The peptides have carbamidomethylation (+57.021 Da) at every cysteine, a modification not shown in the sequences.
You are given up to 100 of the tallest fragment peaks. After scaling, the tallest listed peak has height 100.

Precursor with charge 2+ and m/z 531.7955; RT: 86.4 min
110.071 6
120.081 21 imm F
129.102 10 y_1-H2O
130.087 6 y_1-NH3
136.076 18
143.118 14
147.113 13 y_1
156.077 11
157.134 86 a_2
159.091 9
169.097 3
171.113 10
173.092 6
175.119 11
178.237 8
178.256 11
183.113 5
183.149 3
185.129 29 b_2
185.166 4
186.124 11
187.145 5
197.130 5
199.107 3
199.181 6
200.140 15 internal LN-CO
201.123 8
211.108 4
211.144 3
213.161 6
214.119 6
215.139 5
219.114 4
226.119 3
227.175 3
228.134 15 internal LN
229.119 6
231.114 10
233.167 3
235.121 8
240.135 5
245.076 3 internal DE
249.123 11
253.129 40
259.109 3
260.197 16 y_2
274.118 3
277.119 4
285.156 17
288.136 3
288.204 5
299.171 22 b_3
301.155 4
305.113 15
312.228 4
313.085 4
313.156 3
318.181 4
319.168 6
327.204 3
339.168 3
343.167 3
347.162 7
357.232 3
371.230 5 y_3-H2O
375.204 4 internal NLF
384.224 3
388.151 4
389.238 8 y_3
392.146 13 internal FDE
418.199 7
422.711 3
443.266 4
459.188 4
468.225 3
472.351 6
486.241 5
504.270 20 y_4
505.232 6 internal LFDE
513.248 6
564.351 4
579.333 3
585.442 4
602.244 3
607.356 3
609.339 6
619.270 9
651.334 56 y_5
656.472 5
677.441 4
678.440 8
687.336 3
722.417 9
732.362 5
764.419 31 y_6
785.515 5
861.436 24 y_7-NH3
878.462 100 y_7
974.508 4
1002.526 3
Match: ALNLFDELK
Certainty: 99%
Modifications: none
Elemental formula: C49H79N11O15
Error: +0.7 ppm
Explained intensity: 51%
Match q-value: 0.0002
Peptide ends: one end was not made by the enzyme
Order taken from the database: A1-L2

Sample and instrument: Material from Moorella thermoacetica ATCC 39073 was analysed. Recorded for this sample: strain: ATCC 39073. Protease: trypsin. The fragmentation method was HCD, and the measurements were made on Orbitrap Fusion Lumos.